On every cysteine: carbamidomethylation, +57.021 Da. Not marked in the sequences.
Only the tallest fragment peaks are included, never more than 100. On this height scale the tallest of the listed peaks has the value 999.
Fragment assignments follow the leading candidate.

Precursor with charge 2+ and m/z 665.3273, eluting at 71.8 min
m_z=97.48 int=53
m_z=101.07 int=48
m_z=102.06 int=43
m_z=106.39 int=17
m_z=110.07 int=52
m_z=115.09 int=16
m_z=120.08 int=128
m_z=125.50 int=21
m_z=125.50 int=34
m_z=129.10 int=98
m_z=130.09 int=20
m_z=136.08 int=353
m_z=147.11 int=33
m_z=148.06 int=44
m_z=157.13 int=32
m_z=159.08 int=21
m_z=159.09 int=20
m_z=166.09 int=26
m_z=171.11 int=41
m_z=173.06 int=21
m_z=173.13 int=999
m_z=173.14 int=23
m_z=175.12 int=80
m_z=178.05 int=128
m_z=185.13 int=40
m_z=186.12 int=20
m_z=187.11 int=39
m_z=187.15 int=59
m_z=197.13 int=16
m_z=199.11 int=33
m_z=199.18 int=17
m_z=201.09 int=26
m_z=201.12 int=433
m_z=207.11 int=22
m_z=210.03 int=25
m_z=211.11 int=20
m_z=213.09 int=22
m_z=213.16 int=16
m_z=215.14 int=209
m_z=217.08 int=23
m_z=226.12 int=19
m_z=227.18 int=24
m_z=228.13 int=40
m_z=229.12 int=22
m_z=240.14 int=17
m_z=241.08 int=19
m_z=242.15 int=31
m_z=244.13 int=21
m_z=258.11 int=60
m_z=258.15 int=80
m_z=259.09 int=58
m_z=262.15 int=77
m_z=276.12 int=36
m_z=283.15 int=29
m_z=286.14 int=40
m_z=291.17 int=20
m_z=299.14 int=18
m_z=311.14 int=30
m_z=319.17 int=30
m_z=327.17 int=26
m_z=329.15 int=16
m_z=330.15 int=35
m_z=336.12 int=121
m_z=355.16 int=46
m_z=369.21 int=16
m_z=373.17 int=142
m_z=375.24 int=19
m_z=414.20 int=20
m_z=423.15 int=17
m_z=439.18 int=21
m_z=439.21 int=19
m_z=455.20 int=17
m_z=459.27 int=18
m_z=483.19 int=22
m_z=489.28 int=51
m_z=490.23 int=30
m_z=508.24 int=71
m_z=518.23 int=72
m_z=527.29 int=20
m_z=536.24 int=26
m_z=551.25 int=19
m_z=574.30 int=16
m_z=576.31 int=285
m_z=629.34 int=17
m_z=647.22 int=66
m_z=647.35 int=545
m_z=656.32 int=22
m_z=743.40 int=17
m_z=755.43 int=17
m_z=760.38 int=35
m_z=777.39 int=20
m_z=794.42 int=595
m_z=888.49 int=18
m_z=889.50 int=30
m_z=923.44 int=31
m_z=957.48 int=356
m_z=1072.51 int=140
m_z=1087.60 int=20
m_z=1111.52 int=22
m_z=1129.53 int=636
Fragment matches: y1 (175.12), y2 (262.15), y3 (375.24), y4 (489.28), y5 (576.31), y6 (647.35), y7 (794.42), y8 (957.48), y9 (1072.51), y10 (1129.53), b2 (201.12), b3 (258.15), b4 (373.17), b5 (536.24), y6-H2O (629.34), y7-NH3 (777.39), y10-H2O (1111.52), b3-H2O (240.14), b4-H2O (355.16), b5-H2O (518.23), a2 (173.13), a5 (508.24), prec-H2O^2 (656.32), AS internal (159.08), LG internal (171.11), GD internal (173.06), NL internal (228.13), YF-CO internal (283.15), LGD internal (286.14), YF internal (311.14), GDY internal (336.12), GDYF internal (483.19), immonium F (120.08), immonium Y (136.08)
Peptide call: SLGDYFASNLSR
Certainty: 99%
Modified residues: none | Formula: C58H88N16O20 | Precursor error: +3.0 ppm | Explained intensity: 72% | Bond coverage: 10 of 11 | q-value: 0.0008

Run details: Digested with trypsin. Data were collected with HCD fragmentation on Q Exactive.